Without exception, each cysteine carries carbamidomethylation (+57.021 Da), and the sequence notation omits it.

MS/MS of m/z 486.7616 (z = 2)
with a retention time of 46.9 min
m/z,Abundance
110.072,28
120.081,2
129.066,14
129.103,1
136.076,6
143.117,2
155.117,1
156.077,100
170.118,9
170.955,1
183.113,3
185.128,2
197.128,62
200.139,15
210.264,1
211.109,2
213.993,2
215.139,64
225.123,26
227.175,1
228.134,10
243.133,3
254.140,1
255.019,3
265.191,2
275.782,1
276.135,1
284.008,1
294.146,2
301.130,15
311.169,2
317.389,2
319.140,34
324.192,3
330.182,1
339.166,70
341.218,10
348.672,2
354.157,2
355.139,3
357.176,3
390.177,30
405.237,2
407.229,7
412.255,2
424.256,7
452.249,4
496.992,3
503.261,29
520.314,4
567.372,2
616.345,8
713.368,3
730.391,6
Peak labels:
mz,ion
156.077,y1
319.140,y2
390.177,y3
503.261,y4
616.345,y5
730.391,y6
243.133,b2
357.176,b3
301.130,y2-H2O
713.368,y6-NH3
225.123,b2-H2O
339.166,b3-H2O
452.249,b4-H2O
215.139,a2
185.128,LA internal
200.139,IN-CO internal
227.175,LL internal
228.134,IN internal
341.218,INL internal
412.255,NLLA internal
110.072,immonium H
136.076,immonium Y
Interpretation: EINLLAYH
Match probability: 0.99
Mods: none; Formula: C45H69N11O13; Cleavages seen: 6 of 7; Protein: WW domain-binding protein 1 (WBP1, Q96G27); Location: 92-99; Protein's organism: Homo sapiens; Neutral mass: 971.509 Da

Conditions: Taxonomy: Homo sapiens. Tandem mass spectra were obtained by HCD.